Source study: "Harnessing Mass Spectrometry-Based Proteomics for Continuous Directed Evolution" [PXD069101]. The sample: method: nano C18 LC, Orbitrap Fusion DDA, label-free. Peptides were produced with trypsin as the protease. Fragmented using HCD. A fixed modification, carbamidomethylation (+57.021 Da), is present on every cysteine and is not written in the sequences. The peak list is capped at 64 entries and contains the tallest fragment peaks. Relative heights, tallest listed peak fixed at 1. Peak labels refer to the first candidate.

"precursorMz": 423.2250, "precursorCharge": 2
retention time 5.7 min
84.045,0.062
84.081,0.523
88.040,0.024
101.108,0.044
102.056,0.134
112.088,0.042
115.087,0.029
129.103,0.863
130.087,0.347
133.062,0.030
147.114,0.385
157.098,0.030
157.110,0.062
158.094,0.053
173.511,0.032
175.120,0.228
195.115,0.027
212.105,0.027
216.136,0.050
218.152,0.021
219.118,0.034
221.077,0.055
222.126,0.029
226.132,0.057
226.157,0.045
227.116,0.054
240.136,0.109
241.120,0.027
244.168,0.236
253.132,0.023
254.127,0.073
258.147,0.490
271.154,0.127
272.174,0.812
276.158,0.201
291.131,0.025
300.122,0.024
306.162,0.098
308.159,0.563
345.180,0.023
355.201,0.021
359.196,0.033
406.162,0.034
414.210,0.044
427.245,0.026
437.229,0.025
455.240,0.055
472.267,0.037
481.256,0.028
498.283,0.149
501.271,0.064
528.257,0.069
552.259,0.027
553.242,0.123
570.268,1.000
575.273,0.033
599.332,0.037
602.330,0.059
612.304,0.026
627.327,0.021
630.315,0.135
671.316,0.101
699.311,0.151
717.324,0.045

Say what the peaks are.
147.11: y(1); 244.17: y(2); 501.27: y(5); 630.32: y(6); 216.14: b(2); 345.18: b(3); 129.10: y(1)-18; 130.09: y(1)-17; 226.16: y(2)-18; 355.20: y(3)-18; 612.30: y(6)-18; 84.05: Imm-E-18; 84.08: Imm-K-17; 101.11: Imm-K; 102.06: Imm-E

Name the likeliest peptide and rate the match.
SKEGAEPK
Confidence: 0.95
Could also be: n/a

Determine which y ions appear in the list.
y1, y2, y5 and y6.

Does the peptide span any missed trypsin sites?
Missed sites: 1, after K2.